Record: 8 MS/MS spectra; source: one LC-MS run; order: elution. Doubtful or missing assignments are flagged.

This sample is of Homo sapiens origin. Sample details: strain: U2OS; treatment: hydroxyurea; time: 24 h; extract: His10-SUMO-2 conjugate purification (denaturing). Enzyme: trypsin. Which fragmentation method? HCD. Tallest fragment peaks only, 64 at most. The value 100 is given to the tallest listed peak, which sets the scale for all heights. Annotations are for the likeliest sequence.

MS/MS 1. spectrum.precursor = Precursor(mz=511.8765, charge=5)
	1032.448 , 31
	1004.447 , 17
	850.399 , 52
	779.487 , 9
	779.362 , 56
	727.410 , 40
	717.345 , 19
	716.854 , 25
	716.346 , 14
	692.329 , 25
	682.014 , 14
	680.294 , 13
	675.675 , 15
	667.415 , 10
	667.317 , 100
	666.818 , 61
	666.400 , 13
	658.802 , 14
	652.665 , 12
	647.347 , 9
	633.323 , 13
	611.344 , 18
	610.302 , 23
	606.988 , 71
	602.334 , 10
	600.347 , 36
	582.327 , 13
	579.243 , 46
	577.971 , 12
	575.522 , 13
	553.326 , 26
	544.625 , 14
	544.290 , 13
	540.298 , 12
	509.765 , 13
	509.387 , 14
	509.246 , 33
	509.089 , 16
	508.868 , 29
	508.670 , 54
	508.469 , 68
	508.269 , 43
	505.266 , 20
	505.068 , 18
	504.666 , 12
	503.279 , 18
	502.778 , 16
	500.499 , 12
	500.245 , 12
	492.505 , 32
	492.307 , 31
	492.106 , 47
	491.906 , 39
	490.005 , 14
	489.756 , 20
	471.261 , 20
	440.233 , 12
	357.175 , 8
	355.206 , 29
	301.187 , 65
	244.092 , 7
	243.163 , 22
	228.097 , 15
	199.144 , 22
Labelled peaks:
y4	471.26
y13^3+	544.29
y14^3+	577.97
y15^3+	606.99
y16^3+	652.67
b6	600.35
b6-18	582.33
parent-18^5+	508.27
parent-17^5+	508.47
parent-17^5+ 13C	508.67
parent-17^5+ 13C2	508.87
y13^3+ 13C	544.63
Rank 1: SGRLVSHSTPIRWHRGQEPQAR (prob. 60%) / another sequence or form (prob. 40%)

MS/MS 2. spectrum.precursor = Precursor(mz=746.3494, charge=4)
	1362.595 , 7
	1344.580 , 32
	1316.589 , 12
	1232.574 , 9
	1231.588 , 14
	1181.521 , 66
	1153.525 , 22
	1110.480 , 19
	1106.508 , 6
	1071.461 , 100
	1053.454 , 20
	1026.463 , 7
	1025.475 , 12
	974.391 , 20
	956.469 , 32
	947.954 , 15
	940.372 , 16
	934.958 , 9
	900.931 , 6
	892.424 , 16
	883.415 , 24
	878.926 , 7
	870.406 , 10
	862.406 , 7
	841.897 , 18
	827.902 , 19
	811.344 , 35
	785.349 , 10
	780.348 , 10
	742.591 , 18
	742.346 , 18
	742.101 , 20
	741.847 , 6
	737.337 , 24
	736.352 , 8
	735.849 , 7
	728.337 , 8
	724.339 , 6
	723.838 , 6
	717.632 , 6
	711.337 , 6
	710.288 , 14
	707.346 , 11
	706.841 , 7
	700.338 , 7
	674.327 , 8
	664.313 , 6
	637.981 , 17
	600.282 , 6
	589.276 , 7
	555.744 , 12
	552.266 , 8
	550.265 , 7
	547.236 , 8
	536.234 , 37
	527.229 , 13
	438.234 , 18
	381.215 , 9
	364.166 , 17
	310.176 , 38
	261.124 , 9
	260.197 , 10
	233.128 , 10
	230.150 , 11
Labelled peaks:
y3	364.17
y5	550.27
y7	811.34
y9	1071.46
y9^2+	536.23
y10^2+	600.28
y12^2+	707.35
y13^2+	735.85
y24^4+	706.84
b4	547.24
b5	710.29
b11^2+	728.34
b13^2+	785.35
b14^2+	841.90
b15^2+	892.42
b16^2+	956.47
b16^3+	637.98
y9-18	1053.45
y9-18^2+	527.23
b15-18^2+	883.42
b16-17^2+	947.95
parent-18^4+	741.85
parent-17^4+	742.10
TK internal	230.15
PY-28 internal	233.13
PY internal	261.12
y13^2+ 13C	736.35
parent-17^4+ 13C	742.35
parent-17^4+ 13C2	742.59
Rank 1: (+43.01)-DRMTYHVRSHEGGITKPYTC(+57.02)SVC(+57.02)GK (prob. 99%)
Residues the ladder does not order: R2-T4, H6-E11, P17-Y18, T19-C20, S21-V22, C23-K25

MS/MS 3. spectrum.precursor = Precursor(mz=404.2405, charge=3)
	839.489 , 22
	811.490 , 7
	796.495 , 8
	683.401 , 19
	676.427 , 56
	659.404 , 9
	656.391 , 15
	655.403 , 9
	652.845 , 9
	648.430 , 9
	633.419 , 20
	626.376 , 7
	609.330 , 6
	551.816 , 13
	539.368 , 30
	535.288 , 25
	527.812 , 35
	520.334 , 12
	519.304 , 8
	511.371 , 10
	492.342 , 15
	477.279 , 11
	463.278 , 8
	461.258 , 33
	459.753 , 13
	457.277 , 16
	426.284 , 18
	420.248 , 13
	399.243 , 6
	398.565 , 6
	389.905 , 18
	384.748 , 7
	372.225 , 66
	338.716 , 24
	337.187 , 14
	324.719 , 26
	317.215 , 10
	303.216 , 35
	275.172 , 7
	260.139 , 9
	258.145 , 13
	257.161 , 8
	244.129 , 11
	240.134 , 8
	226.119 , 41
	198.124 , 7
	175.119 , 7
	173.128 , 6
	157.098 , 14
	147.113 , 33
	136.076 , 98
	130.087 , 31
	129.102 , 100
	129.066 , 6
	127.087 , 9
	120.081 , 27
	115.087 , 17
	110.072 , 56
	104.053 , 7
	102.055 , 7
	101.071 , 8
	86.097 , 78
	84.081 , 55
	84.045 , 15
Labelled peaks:
y1	147.11
y2	275.17
y3	372.23
y4	535.29
y8^2+	527.81
b1	157.10
b3	426.28
b4	539.37
b5	676.43
b5^2+	338.72
b6	839.49
b6^2+	420.25
y1-17	130.09
y2-18	257.16
y2-17	258.15
y8-17^2+	519.30
b5-17	659.40
a1	129.10
a4	511.37
a5	648.43
a6	811.49
parent-17^3+	398.57
PQ-28 internal	198.12
PQ internal	226.12
LRLH internal	520.33
imm(Q-17)	84.05
imm(K-17)	84.08
imm(L/I)	86.10
imm(Q)	101.07
imm(H)	110.07
imm(Y)	136.08
Rank 1: (+43.01)-LLRLHYPQK (prob. 99%)
Residues the ladder does not order: L2-R3

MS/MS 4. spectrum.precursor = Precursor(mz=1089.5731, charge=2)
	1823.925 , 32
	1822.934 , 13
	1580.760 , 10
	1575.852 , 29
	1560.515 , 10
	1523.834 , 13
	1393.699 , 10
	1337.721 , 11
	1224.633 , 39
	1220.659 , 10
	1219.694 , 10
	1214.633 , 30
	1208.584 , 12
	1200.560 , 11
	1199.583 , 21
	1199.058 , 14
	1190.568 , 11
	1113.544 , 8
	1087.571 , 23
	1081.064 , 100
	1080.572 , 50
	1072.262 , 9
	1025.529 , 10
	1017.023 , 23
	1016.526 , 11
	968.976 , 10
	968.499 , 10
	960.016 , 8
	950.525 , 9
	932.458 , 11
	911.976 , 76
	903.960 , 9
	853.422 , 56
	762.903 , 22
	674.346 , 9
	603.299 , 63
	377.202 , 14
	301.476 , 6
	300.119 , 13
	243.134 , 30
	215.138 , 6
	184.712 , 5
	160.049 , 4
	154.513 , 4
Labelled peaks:
y3	377.20
y5	603.30
y6	674.35
y10	1087.57
y11	1224.63
y12	1337.72
y14	1523.83
y17	1822.93
y17^2+	911.98
y18^2+	968.50
b2	243.13
b15	1575.85
b19^2+	1016.53
y18-17^2+	960.02
a2	215.14
parent-18^2+	1080.57
parent-17^2+	1081.06
PSD internal	300.12
b19^2+ 13C	1017.02
Rank 1: ELLPSDSVLHGRISAPETEK (prob. 99%)
Residues the ladder does not order: E1-L2, P4-D6, S7-V8, G11-S14, P16-E17, T18-E19

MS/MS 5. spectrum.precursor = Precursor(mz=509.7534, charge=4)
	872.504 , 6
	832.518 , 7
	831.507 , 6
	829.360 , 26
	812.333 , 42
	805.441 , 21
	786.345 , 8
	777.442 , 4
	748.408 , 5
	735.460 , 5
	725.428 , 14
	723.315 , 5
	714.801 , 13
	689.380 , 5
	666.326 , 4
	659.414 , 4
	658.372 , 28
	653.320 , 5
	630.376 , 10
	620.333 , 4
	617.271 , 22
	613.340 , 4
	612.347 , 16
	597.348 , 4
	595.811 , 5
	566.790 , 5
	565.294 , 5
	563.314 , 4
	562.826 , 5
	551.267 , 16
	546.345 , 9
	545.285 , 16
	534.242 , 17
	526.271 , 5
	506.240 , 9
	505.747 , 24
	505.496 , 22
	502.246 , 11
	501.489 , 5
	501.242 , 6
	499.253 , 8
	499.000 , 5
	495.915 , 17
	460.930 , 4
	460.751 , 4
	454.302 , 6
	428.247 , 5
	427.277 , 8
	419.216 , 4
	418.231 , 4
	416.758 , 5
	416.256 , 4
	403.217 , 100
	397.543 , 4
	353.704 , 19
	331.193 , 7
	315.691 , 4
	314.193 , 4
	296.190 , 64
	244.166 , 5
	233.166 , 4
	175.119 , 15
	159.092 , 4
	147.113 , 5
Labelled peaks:
y1	175.12
y4^2+	296.19
y5^2+	353.70
y7^2+	460.75
y9^3+	403.22
y11^3+	495.92
b4	551.27
b6	829.36
b11^2+	723.32
y2-17	314.19
y3-17	427.28
y5-17	689.38
y9-17^2+	595.81
y10-17^2+	653.32
b3-18	418.23
b3-17	419.22
b4-17	534.24
b6-17	812.33
b11-17^2+	714.80
parent-17^4+	505.50
DMRV internal	502.25
parent-17^4+ 13C	505.75
Rank 1: (+43.01)-RVHDYDMRVDDFLRR (prob. 90%)
Residues the ladder does not order: R1-D4, Y5-D6, M7-R8, V9-D10, F12-R14

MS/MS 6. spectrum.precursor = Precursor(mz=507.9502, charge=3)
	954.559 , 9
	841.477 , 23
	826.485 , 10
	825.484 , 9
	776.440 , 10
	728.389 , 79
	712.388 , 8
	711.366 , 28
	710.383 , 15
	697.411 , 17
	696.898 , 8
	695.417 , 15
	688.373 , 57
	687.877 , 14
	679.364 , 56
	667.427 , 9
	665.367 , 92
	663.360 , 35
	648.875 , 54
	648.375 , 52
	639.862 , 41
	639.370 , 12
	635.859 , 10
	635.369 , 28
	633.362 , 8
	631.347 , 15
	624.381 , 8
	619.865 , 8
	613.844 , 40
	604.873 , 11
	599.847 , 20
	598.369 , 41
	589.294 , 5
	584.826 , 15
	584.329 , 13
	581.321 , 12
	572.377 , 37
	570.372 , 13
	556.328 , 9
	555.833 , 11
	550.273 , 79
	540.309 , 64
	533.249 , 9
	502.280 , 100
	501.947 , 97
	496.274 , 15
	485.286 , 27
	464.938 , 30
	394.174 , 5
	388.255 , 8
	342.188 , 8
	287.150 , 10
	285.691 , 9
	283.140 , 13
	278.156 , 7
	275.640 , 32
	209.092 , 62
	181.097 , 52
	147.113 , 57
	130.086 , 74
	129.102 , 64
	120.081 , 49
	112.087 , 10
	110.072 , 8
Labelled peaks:
y1	147.11
y2	278.16
y4	581.32
y5	728.39
y6	841.48
y7	954.56
y8^2+	555.83
y9^2+	619.87
y10^2+	648.38
y11^2+	696.90
y11^3+	464.94
b11^2+	688.37
y1-18	129.10
y1-17	130.09
y5-17	711.37
y10-17^2+	639.86
b2-18	209.09
b4-18	394.17
b5-18	550.27
b5-18^2+	275.64
b6-18	663.36
b7-18	776.44
b9-18^2+	540.31
b10-18^2+	613.84
b11-18^2+	679.36
parent-18^3+	501.95
parent-17^3+	502.28
PGQ internal	283.14
GQR internal	342.19
imm(R-17)	112.09
imm(F)	120.08
y10^2+ 13C	648.88
Rank 1: EPGQRLLFRFMK (prob. 99%)
Residues the ladder does not order: R9-F10

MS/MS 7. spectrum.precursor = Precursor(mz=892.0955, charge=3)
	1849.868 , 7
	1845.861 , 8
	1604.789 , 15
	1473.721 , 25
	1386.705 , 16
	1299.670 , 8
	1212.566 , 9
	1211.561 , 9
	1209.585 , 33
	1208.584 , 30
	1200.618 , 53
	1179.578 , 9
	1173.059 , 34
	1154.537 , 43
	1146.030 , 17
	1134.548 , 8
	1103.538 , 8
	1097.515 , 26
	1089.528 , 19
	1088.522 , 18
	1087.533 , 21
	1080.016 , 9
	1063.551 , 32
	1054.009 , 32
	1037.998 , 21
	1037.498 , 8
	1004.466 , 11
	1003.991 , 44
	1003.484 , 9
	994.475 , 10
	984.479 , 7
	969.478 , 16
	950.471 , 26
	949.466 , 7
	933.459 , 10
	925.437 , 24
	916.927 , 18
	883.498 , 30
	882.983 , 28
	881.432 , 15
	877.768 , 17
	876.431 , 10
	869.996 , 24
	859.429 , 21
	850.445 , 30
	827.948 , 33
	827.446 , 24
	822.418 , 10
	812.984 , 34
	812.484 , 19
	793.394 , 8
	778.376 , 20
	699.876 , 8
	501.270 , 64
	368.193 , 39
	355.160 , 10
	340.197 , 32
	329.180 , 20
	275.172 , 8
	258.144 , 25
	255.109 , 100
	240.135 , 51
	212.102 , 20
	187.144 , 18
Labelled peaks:
y7	822.42
y8	950.47
y9	1063.55
y10	1200.62
y11	1299.67
y12	1386.71
y13	1473.72
y14	1604.79
y16	1849.87
y16^2+	925.44
y18^2+	1003.48
y19^2+	1054.01
y20^2+	1097.52
y21^2+	1154.54
y8-17	933.46
y16-17^2+	916.93
y18-18^2+	994.48
y20-18^2+	1088.52
y21-17^2+	1146.03
TGV-18 internal	240.14
TGV internal	258.14
Rank 1: (+42.01)-PNLNSTGVNMMSSVHLQQNNYGVK (prob. 99%)
Residues the ladder does not order: P1-L3, G7-V8, N9-M10, Q18-K24

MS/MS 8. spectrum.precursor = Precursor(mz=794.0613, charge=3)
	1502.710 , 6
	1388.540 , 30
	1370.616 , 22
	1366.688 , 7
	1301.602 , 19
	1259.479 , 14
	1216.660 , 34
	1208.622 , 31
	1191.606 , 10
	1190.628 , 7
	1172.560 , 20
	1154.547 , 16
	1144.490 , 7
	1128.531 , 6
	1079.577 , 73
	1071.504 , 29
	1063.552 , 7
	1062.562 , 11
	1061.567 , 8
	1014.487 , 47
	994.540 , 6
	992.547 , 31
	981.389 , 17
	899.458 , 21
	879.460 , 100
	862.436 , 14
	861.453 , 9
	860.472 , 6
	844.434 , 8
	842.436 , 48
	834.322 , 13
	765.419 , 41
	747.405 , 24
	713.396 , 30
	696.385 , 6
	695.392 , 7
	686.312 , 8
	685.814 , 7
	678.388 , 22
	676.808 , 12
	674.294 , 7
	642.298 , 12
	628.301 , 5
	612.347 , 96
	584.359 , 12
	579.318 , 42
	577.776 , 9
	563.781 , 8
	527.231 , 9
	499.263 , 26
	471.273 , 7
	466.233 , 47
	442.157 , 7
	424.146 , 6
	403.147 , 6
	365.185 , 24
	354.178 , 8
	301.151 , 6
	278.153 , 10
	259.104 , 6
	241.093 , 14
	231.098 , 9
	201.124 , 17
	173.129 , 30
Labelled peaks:
y2	278.15
y3	365.19
y4	466.23
y5	579.32
y6	678.39
y7	765.42
y8	879.46
y9	992.55
y10	1079.58
y11	1208.62
y13	1366.69
b4	499.26
b5	612.35
b6	713.40
b7	842.44
b8	899.46
b9	1014.49
b10	1071.50
b11	1172.56
b12	1301.60
y7-18	747.41
y8-18	861.45
y8-17	862.44
y10-18	1061.57
b11-18	1154.55
b11-18^2+	577.78
b12-18^2+	642.30
b13-18	1370.62
b13-18^2+	685.81
b13-17^2+	686.31
SL-28 internal	173.13
SL internal	201.12
TE internal	231.10
NSV internal	301.15
TEGN(+0.98) internal	403.15
Rank 1: DRNIITEGN(+0.98)GTESLNSVITSMK (prob. 99%)
Residues the ladder does not order: D1-I4, M21-K22